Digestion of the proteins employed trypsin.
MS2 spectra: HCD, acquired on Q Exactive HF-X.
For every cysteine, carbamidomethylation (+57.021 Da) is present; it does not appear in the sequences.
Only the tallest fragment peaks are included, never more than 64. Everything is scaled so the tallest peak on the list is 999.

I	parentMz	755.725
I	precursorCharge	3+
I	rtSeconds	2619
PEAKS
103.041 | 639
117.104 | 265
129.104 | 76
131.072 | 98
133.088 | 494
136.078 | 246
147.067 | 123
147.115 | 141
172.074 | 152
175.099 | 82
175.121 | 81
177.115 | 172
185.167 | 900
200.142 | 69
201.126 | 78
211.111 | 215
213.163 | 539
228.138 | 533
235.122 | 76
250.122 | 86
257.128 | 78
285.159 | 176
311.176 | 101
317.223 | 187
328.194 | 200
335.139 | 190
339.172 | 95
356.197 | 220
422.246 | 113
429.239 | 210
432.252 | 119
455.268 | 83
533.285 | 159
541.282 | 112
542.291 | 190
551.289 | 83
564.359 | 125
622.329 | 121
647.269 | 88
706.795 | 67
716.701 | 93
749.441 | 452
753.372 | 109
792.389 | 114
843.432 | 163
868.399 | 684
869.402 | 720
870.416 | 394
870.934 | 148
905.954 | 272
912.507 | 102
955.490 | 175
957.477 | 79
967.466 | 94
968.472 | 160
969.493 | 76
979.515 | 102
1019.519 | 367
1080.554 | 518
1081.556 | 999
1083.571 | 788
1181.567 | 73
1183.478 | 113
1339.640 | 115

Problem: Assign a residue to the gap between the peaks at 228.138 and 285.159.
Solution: Here the gap is 57.021, a match for glycine (G) with its residue mass of 57.021.

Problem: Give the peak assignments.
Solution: [(147.115, "y1"), (317.223, "y3"), (432.252, "y4"), (843.432, "y8"), (957.477, "y9"), (1181.567, "y11"), (1339.640, "y13"), (792.389, "y15^2"), (905.954, "y18^2"), (955.490, "y19^2"), (1019.519, "y21^2"), (228.138, "b2"), (285.159, "b3"), (356.197, "b4"), (455.268, "b5"), (129.104, "y1-18"), (211.111, "b2-17"), (339.172, "b4-17"), (200.142, "a2"), (257.128, "internal-QGA")]

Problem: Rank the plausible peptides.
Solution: VQGAVAGVMISASHNPAQDN(deam)GIK - 0.98

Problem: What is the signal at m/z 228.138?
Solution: Peak at m/z 228.138, assigned b2: the first 2 residues (VQ), charge 1+.

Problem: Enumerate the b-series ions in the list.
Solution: b2, b3, b4 and b5.